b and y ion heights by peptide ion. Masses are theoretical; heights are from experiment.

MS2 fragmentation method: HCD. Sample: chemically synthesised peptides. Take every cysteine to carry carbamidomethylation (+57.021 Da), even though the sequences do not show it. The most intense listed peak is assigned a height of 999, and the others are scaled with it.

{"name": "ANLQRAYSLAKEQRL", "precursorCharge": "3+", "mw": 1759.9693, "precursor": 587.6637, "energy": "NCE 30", "productMz": [132.102, 186.087, 288.203, 292.169, 299.171, 327.688, 337.203, 372.722, 409.219, 416.262, 429.264, 452.735, 472.780, 509.277, 544.796, 545.304, 554.311, 583.331, 589.830, 654.368, 667.881, 673.399, 731.910, 744.436, 788.452, 817.432, 845.473, 857.520, 904.464, 944.552, 1017.548, 1088.585], "abundance": [94, 365, 41, 59, 83, 38, 337, 413, 44, 395, 151, 179, 130, 55, 46, 999, 28, 53, 39, 174, 58, 920, 318, 830, 513, 152, 145, 137, 478, 191, 264, 308], "annotation": ["y1", "b2", "y2", "b5 2+", "b3", "b6 2+", "y5 2+", "y6 2+", "b7 2+", "y3", "y7 2+", "b8 2+", "y8 2+", "b9 2+", "b10 2+", "y4", "y9 2+", "b5", "y10 2+", "b6", "y11 2+", "y5", "y12 2+", "y6", "y13 2+", "b7", "y14 2+", "y7", "b8", "y8", "b9", "b10"]}

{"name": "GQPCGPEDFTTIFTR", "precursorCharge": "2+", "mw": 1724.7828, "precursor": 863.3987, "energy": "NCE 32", "productMz": [175.119, 186.087, 423.235, 536.319, 613.806, 722.332, 738.414, 770.859, 885.483, 1000.510, 1226.605, 1283.627, 1443.657, 1540.710], "abundance": [96, 152, 201, 85, 96, 138, 123, 999, 300, 86, 278, 729, 165, 290], "annotation": ["y1", "b2", "y3", "y4", "y10 2+", "y12 2+", "y6", "y13 2+", "y7", "y8", "y10", "y11", "y12", "y13"]}

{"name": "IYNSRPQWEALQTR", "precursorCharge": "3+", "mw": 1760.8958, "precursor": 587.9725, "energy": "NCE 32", "productMz": [175.119, 276.167, 277.155, 391.198, 404.225, 430.225, 517.309, 523.264, 564.793, 588.346, 623.304, 634.331, 642.844, 686.360, 717.389, 743.381, 743.875, 794.399, 824.913, 859.442, 903.468, 1031.527, 1045.521, 1128.580, 1174.564, 1245.601], "abundance": [32, 11, 52, 6, 24, 3, 32, 2, 17, 111, 2, 20, 23, 122, 44, 999, 821, 2, 689, 20, 26, 5, 6, 66, 2, 6], "annotation": ["y1", "y2", "b2", "b3", "y3", "b7 2+", "y4", "b8 2+", "y9 2+", "y5", "b10 2+", "b5", "y10 2+", "y11 2+", "y6", "y12 2+", "b12 2+", "b13 2+", "y13 2+", "b7", "y7", "y8", "b8", "y9", "b9", "b10"]}

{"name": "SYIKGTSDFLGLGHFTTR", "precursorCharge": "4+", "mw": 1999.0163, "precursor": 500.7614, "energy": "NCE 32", "productMz": [175.119, 251.103, 276.167, 331.174, 359.685, 364.187, 377.214, 416.227, 444.738, 492.282, 501.280, 524.283, 546.286, 549.303, 574.814, 583.981, 609.309, 632.328, 661.342, 670.348, 675.844, 718.363, 754.878, 818.926, 831.447, 852.410, 888.469, 999.478, 1001.553], "abundance": [193, 93, 17, 141, 192, 32, 94, 97, 646, 60, 999, 250, 116, 23, 71, 50, 23, 30, 67, 23, 36, 216, 73, 32, 22, 122, 119, 54, 25], "annotation": ["y1", "b2", "y2", "y5 2+", "y6 2+", "b3", "y3", "y7 2+", "y8 2+", "b4", "y9 2+", "y4", "y15 3+", "b5", "y10 2+", "y16 3+", "b17 3+", "y11 2+", "y5", "b13 2+", "y12 2+", "y6", "y14 2+", "y15 2+", "y7", "b8", "y8", "b9", "y9"]}

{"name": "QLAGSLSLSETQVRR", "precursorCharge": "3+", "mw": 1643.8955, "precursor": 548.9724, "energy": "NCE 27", "productMz": [175.119, 242.150, 313.187, 330.201, 394.722, 438.238, 494.780, 538.296, 594.838, 638.354, 659.395, 666.865, 702.384, 758.926], "abundance": [24, 144, 17, 16, 7, 40, 77, 386, 267, 197, 6, 568, 999, 70], "annotation": ["y1", "b2", "b3", "y5 2+", "y6 2+", "y7 2+", "y8 2+", "y9 2+", "y10 2+", "y11 2+", "y5", "y12 2+", "y13 2+", "y14 2+"]}

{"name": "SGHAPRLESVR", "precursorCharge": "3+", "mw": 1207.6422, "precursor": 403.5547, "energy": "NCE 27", "productMz": [145.061, 175.119, 282.120, 303.659, 353.157, 361.219, 380.227, 424.722, 428.754, 464.272, 468.238, 490.262, 517.773, 532.802, 561.312, 603.346, 935.469], "abundance": [32, 68, 163, 15, 60, 50, 13, 16, 506, 999, 17, 24, 6, 251, 83, 32, 4], "annotation": ["b2", "y1", "b3", "b6 2+", "b4", "y3", "y6 2+", "b8 2+", "y7 2+", "y8 2+", "b9 2+", "y4", "b10 2+", "y9 2+", "y10 2+", "y5", "b9"]}

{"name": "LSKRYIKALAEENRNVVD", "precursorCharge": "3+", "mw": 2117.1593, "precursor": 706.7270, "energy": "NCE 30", "productMz": [134.045, 201.123, 233.113, 381.237, 445.285, 480.803, 485.319, 537.345, 572.864, 602.326, 637.385, 648.383, 701.906, 716.369, 761.467, 836.978, 845.411, 889.562, 894.000, 895.481, 943.534, 960.599, 974.454, 993.068, 1003.045, 1045.491, 1073.683, 1158.575, 1229.612], "abundance": [213, 113, 388, 45, 577, 731, 62, 999, 758, 65, 271, 113, 175, 337, 301, 77, 410, 246, 581, 82, 913, 199, 599, 107, 69, 749, 55, 242, 188], "annotation": ["y1", "b2", "y2", "b6 2+", "b7 2+", "b8 2+", "b4", "b9 2+", "b10 2+", "y5", "b11 2+", "b5", "b12 2+", "y6", "b6", "b14 2+", "y7", "b7", "b15 2+", "y15 2+", "b16 2+", "b8", "y8", "b17 2+", "y17 2+", "y9", "b9", "y10", "y11"]}

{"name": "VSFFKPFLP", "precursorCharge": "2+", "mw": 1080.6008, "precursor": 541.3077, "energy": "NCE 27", "productMz": [116.071, 187.108, 229.155, 334.176, 427.234, 448.257, 473.276, 481.245, 483.776, 601.371, 609.340, 706.392, 748.439, 853.461, 895.508, 966.545, 982.540], "abundance": [999, 176, 57, 38, 12, 23, 71, 42, 12, 60, 26, 6, 94, 176, 155, 565, 120], "annotation": ["y1", "b2", "y2", "b3", "b7 2+", "y7 2+", "y4", "b4", "b8 2+", "y5", "b5", "b6", "y6", "b7", "y7", "b8", "y8"]}

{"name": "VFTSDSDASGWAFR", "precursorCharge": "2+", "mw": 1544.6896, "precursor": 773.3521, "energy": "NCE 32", "productMz": [175.119, 247.144, 322.187, 348.192, 393.224, 550.251, 579.304, 636.325, 650.284, 723.357, 794.394, 909.421, 996.453, 1111.480, 1198.512, 1299.560, 1446.628], "abundance": [179, 718, 145, 156, 251, 18, 95, 333, 14, 484, 601, 354, 659, 507, 800, 999, 81], "annotation": ["y1", "b2", "y2", "b3", "y3", "b5", "y4", "y5", "y12 2+", "y6", "y7", "y8", "y9", "y10", "y11", "y12", "y13"]}

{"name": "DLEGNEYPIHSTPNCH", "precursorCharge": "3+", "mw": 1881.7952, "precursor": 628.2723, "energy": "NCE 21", "productMz": [156.077, 229.118, 358.161, 527.203, 531.743, 613.275, 677.796, 715.283, 734.817, 763.328, 827.849, 1062.479], "abundance": [394, 405, 136, 83, 305, 348, 182, 67, 112, 891, 999, 91], "annotation": ["y1", "b2", "b3", "y4", "y9 2+", "y10 2+", "y11 2+", "y6", "y12 2+", "y13 2+", "y14 2+", "y9"]}

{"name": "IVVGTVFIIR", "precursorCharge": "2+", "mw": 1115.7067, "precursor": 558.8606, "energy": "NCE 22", "productMz": [175.119, 213.160, 288.203, 312.228, 369.250, 401.287, 452.784, 470.297, 502.319, 548.355, 569.366, 647.424, 716.434, 748.472, 805.493, 904.561, 1003.630], "abundance": [17, 531, 15, 88, 23, 24, 101, 23, 22, 101, 18, 73, 8, 72, 384, 999, 52], "annotation": ["y1", "b2", "y2", "b3", "b4", "y3", "y8 2+", "b5", "y9 2+", "y4", "b6", "y5", "b7", "y6", "y7", "y8", "y9"]}

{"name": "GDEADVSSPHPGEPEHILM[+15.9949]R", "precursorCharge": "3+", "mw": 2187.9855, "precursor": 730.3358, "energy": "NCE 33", "productMz": [173.056, 175.119, 302.098, 322.154, 343.194, 373.135, 435.238, 456.242, 488.162, 520.763, 548.323, 587.231, 597.800, 666.330, 674.263, 685.381, 714.856, 758.372, 801.888, 851.422, 908.936, 911.477, 944.455, 995.406, 1008.976, 1097.541, 1194.594, 1331.652, 1428.705], "abundance": [906, 160, 772, 132, 72, 173, 137, 130, 292, 20, 97, 123, 791, 334, 25, 146, 471, 170, 999, 552, 707, 397, 372, 22, 50, 120, 908, 49, 22], "annotation": ["b2", "y1", "b3", "y2", "y5 2+", "b4", "y3", "y7 2+", "b5", "y8 2+", "y4", "b6", "y10 2+", "y11 2+", "b7", "y5", "y12 2+", "y13 2+", "y14 2+", "y15 2+", "y16 2+", "y7", "y17 2+", "b10", "y18 2+", "y9", "y10", "y11", "y12"]}

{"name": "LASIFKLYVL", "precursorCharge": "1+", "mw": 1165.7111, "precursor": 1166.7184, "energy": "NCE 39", "productMz": [185.128, 272.160, 385.245, 532.313, 660.408, 773.492], "abundance": [561, 999, 116, 48, 86, 188], "annotation": ["b2", "b3", "b4", "b5", "b6", "b7"]}

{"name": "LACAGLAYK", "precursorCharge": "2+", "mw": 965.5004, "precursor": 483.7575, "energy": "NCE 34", "productMz": [147.113, 185.128, 310.176, 345.159, 381.213, 391.697, 473.218, 494.297, 551.319, 622.356, 657.339, 782.387, 853.424], "abundance": [944, 558, 939, 200, 719, 255, 380, 229, 831, 808, 41, 999, 667], "annotation": ["y1", "b2", "y2", "b3", "y3", "y7 2+", "b5", "y4", "y5", "y6", "b7", "y7", "y8"]}